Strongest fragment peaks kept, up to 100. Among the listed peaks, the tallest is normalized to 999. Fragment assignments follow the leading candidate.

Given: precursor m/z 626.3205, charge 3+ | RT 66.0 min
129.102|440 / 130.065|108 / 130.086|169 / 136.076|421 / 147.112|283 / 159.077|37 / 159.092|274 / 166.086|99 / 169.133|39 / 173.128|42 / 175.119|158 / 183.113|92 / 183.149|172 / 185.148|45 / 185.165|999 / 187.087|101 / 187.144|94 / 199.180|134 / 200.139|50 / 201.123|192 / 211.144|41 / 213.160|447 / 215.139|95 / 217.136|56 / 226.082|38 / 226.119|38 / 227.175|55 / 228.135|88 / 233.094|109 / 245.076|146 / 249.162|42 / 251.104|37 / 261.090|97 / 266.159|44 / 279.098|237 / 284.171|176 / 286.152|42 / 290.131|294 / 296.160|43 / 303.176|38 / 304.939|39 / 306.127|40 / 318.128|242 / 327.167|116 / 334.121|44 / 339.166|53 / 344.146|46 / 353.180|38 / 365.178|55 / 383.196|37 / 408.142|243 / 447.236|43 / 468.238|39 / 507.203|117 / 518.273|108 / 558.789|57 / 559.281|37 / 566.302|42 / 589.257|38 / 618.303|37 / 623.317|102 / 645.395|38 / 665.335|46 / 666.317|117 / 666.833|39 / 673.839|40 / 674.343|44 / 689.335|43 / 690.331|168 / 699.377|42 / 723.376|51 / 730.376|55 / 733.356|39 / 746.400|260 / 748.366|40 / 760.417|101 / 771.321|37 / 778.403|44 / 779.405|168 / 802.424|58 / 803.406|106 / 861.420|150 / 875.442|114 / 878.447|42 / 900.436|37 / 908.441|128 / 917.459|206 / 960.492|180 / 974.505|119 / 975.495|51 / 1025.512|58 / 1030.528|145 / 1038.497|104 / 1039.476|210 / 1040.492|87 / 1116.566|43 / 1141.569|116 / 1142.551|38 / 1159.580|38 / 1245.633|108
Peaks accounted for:
y1-H2O 129.102
y1-NH3 130.086
Y immonium 136.076
y1 147.112
a2 185.165
b2 213.160
y2-H2O 266.159
y2 284.171
int(DEV) 344.146
int(YDE) 408.142
y3 447.236
y4 518.273
y6 689.335
y7 802.424
b8 960.492
y9 1030.528
y10-NH3 1141.569
b11 1245.633
Call: VIYDEVQLN(+0.98)LGNAYHK
Match confidence: 65%
Runners-up: VIYDEVQLNLGN(+0.98)AYHK - 30%

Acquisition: This sample is of Dreissena polymorpha origin. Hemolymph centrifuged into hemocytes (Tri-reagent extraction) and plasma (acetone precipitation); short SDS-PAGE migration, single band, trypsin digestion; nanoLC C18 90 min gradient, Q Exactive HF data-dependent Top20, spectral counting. The digest was prepared with trypsin. The instrument was Q Exactive HF.